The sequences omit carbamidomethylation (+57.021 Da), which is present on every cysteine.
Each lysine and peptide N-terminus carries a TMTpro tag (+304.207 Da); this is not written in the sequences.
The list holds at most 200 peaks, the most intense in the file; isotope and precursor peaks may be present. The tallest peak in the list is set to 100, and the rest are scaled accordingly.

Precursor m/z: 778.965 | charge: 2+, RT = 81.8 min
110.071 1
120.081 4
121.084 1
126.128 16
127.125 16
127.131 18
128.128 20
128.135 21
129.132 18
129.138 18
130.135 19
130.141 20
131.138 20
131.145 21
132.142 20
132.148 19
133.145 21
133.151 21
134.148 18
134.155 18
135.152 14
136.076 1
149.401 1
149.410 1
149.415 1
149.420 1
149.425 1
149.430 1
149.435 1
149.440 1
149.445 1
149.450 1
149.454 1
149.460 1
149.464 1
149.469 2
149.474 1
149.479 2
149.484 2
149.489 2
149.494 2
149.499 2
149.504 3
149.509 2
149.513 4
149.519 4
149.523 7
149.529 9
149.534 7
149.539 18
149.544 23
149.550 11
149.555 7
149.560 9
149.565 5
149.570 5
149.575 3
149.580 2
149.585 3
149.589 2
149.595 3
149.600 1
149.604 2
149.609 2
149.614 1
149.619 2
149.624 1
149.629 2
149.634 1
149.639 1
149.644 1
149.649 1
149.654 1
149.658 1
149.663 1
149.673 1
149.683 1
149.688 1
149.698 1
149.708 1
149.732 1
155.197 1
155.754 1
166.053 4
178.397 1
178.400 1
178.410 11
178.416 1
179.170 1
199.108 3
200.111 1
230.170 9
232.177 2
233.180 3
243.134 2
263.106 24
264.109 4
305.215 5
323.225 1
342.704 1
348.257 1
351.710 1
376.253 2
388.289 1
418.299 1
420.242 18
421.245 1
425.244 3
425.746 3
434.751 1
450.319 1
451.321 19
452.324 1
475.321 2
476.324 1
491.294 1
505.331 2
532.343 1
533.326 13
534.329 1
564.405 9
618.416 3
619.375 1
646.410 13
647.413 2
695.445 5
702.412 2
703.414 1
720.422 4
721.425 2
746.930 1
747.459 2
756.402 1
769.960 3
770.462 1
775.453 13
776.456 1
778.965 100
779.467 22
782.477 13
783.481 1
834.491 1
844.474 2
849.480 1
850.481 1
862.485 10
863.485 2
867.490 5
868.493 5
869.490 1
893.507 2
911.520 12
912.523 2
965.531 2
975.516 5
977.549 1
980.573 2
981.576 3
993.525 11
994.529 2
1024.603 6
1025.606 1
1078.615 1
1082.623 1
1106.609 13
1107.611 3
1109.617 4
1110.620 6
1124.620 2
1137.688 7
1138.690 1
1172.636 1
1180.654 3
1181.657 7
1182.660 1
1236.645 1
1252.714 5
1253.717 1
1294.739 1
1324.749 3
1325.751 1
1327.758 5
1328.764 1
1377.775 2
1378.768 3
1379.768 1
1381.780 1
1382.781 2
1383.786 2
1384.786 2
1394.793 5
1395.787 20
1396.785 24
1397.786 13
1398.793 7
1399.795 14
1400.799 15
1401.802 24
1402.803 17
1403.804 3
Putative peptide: DLIESMLK (almost certain, 99%)
PTMs: only the fixed ones; Elemental formula: C57[13C]14H123N11[15N]4O20S; Calculated monoisotopic mass: 1555.9141 Da; Explained intensity: 58%; Cleavages seen: 7 of 7; Protein: L-lactate dehydrogenase B chain (LDHB, P07195); Protein's organism: Homo sapiens; Precursor neutral mass: 1555.915 Da; Specificity: one end was not made by the enzyme; Stretches of unproven order: none
Interpreted peaks: tag reporter = 126.128 | tag reporter = 127.125 | tag reporter = 127.131 | tag reporter = 128.128 | tag reporter = 128.135 | tag reporter = 129.132 | tag reporter = 129.138 | tag reporter = 130.135 | tag reporter = 130.141 | tag reporter = 131.138 | tag reporter = 131.145 | tag reporter = 132.142 | tag reporter = 132.148 | tag reporter = 133.145 | tag reporter = 133.151 | tag reporter = 134.148 | tag reporter = 134.155 | tag reporter = 135.152 | tag ion = 305.215 | b1+ = 420.242 | b1+ isotope = 421.245 | y1+ = 451.321 | y1+ isotope = 452.324 | a2+ = 505.331 | b2+ = 533.326 | b2+ isotope = 534.329 | y2+ = 564.405 | a3+ = 618.416 | b3+ = 646.410 | b3+ isotope = 647.413 | y3+ = 695.445 | a4+ = 747.459 | precursor-H2O++ = 769.960 | precursor-H2O++ isotope = 770.462 | b4+ = 775.453 | b4+ isotope = 776.456 | precursor++ = 778.965 | precursor++ isotope = 779.467 | y4+ = 782.477 | y4+ isotope = 783.481 | a5+ = 834.491 | b5-H2O+ = 844.474 | b5+ = 862.485 | b5+ isotope = 863.485 | y5-H2O+ = 893.507 | y5+ = 911.520 | y5+ isotope = 912.523 | a6+ = 965.531 | b6-H2O+ = 975.516 | b6+ = 993.525 | b6+ isotope = 994.529 | y6+ = 1024.603 | y6+ isotope = 1025.606 | a7+ = 1078.615 | b7+ = 1106.609 | b7+ isotope = 1107.611 | y7+ = 1137.688 | y7+ isotope = 1138.690

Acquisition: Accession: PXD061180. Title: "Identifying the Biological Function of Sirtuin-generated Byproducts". Material from Homo sapiens was analysed. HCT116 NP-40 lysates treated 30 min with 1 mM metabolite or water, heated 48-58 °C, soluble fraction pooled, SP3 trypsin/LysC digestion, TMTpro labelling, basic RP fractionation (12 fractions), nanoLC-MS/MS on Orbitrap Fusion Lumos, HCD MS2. Experimental condition: strain: HCT116; material: cell lysate; extract: soluble fraction after 48-58 °C heat gradient; multiplexed treatments: water control, O-acetyl-ADP-ribose, ADP-ribose, nicotinamide, NAD, AMP (1 mM each). Peptides were generated by digestion with trypsin. Instrument: Orbitrap Fusion Lumos, HCD.